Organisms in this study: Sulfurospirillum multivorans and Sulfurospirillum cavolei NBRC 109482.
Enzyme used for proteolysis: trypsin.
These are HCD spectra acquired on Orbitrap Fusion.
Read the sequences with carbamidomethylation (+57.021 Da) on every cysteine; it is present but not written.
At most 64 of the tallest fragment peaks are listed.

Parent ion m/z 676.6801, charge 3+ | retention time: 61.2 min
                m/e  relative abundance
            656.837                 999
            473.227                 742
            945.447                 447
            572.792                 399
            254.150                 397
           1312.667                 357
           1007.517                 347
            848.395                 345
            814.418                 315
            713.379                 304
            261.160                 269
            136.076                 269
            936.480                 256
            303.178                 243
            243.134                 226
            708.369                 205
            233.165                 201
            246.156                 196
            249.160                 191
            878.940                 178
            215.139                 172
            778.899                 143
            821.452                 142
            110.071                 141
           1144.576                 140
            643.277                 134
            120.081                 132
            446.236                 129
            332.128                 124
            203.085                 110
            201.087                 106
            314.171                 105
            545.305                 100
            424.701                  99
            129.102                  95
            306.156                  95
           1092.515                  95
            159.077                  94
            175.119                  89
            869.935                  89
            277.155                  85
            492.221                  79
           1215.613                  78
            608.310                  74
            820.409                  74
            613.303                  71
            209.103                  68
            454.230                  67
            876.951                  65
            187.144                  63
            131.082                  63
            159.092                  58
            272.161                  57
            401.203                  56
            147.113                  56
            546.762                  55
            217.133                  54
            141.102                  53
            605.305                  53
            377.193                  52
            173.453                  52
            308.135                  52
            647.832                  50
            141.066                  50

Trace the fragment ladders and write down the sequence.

Given a precursor m/z of 676.6801 and a charge of 3+, the neutral mass equals 2027.018 Da.

y ions read from the C-terminal end; the starting point is water plus a proton (19.018):
y1 175.119: +156.101 = R
y2 246.156: +71.037 = A
y4 446.236: +200.080 = a gap consistent with A + E
y5 545.305: +99.069 = V
y6 708.369: +163.064 = Y
y7 821.452: +113.083 = L/I
y8 936.480: +115.028 = D
y9 1007.517: +71.037 = A
y10 1144.576: +137.059 = H
y11 1215.613: +71.037 = A
y12 1312.667: +97.054 = P
Between the last y ion and the whole peptide (MH+): 715.36 = a gap (residues unknown)

We read the b series from the N-terminus, starting from a proton (1.007):
b2 159.077: +158.070 = a gap consistent with A + S, or G + T
b3 272.161: +113.084 = L/I
b4 401.203: +129.042 = E

Joining the ladders at b 401.203 and y 1312.667: 315.16 = a gap (residues unknown)

Putting the steps together: <gap 158.070>LE<gap 315.16>PAHADLYV<gap 200.080>AR. This is not a full sequence. Any L could be I.

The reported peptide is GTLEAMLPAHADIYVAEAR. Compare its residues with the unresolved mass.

158.070: GT, 158.069 by calculation
315.16: AML, 315.162 by calculation
200.080: AE, 200.080 by calculation
The peptide's calculated mass is 2027.015 Da.

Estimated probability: 99%
Assignments:
- 175.12: y1
- 246.16: y2
- 446.24: y4
- 545.31: y5
- 708.37: y6
- 821.45: y7
- 936.48: y8
- 1007.52: y9
- 1144.58: y10
- 572.79: y10^2
- 1215.61: y11
- 608.31: y11^2
- 1312.67: y12
- 656.84: y12^2
- 713.38: y13^2
- 778.90: y14^2
- 814.42: y15^2
- 878.94: y16^2
- 159.08: b2
- 272.16: b3
- 401.20: b4
- 647.83: y12-H2O^2
- 869.94: y16-H2O^2
- 141.07: b2-H2O
- 254.15: b3-H2O
- 454.23: b5-H2O
- 131.08: a2
- 187.14: TL-CO internal
- 201.09: EA internal
- 203.09: AM internal
- 209.10: AH internal
- 215.14: TL internal
- 243.13: LE internal
- 249.16: IY-CO internal
- 277.16: IY internal
- 306.16: PAH internal
- 314.17: LEA internal
- 332.13: EAM internal
- 377.19: PAHA internal
- 492.22: PAHAD internal
- 605.31: PAHADI internal
- 110.07: imm. H
- 136.08: imm. Y